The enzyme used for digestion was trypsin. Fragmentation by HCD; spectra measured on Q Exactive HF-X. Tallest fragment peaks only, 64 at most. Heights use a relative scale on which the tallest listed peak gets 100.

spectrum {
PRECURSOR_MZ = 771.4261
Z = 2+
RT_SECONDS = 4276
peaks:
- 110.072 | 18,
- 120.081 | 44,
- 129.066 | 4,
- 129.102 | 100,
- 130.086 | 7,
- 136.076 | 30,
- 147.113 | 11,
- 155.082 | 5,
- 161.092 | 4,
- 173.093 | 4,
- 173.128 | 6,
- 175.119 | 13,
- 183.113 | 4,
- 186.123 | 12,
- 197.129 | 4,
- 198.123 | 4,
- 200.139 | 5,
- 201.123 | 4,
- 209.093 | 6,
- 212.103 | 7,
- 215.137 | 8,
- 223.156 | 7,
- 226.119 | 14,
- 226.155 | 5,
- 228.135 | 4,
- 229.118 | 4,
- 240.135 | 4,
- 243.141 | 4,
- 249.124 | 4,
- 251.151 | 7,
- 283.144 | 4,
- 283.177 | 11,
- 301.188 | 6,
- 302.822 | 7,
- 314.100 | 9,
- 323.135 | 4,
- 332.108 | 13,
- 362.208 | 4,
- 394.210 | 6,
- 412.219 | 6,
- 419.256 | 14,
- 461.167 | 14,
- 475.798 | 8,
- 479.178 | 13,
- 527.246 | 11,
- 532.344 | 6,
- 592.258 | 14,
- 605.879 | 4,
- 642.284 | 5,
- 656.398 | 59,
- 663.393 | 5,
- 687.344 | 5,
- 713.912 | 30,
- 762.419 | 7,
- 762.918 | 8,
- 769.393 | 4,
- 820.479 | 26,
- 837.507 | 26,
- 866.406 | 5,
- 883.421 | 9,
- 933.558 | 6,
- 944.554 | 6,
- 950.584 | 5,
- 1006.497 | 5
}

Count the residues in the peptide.
13 amino acid residues.

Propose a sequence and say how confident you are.
DDTFLLPAPLQRR
How sure: confident, 99%

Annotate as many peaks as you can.
* 120.081 = Imm-F
* 175.119 = y1
* 249.124 = internal TF
* 314.100 = b3-H2O
* 332.108 = b3
* 362.208 = internal TFL
* 419.256 = y7^2+
* 461.167 = b4-H2O
* 475.798 = y8^2+
* 479.178 = b4
* 532.344 = y9^2+
* 592.258 = b5
* 605.879 = y10^2+
* 656.398 = y11^2+
* 663.393 = internal PAPLQR
* 713.912 = y12^2+
* 762.419 = prec-H2O^2+
* 762.918 = prec-NH3^2+
* 820.479 = y7-NH3
* 837.507 = y7
* 933.558 = y8-NH3
* 950.584 = y8

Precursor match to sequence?
m/z calculated: 771.4254. Resulting error: +1.0 ppm.

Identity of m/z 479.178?
The peak at m/z 479.178 comes from b4, that is, the first 4 residues (DDTF), charge 1+.

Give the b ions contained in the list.
b3, b4 and b5.

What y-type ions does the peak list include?
y1, y7, y8, y9, y10, y11 and y12.